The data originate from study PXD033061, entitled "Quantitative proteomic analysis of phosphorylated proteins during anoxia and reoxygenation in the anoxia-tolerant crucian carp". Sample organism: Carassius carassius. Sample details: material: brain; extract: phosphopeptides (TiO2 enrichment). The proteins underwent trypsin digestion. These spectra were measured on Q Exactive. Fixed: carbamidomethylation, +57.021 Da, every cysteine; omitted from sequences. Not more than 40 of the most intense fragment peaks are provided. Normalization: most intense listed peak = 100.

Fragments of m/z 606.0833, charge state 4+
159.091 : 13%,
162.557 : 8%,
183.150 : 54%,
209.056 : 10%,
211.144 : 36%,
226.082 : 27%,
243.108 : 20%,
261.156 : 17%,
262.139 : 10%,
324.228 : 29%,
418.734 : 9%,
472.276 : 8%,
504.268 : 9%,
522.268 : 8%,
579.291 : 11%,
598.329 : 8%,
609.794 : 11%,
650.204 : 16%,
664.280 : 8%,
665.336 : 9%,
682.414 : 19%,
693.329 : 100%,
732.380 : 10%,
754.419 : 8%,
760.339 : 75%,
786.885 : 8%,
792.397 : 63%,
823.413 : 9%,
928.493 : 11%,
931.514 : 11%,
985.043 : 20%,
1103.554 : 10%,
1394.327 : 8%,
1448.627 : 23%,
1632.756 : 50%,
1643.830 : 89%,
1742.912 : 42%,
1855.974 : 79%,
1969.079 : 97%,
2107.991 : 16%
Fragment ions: y10²⁺ 609.794, y15 1742.912, y16 1855.974, y16²⁺ 928.493, y17 1969.079, y17²⁺ 985.043, b2 211.144, b3 324.228, a2 183.150
Putative peptide: IPLELLRPLASSMSSLQHLCR - 0.90
Mods: only the fixed ones
Cleavages seen: 6 of 20
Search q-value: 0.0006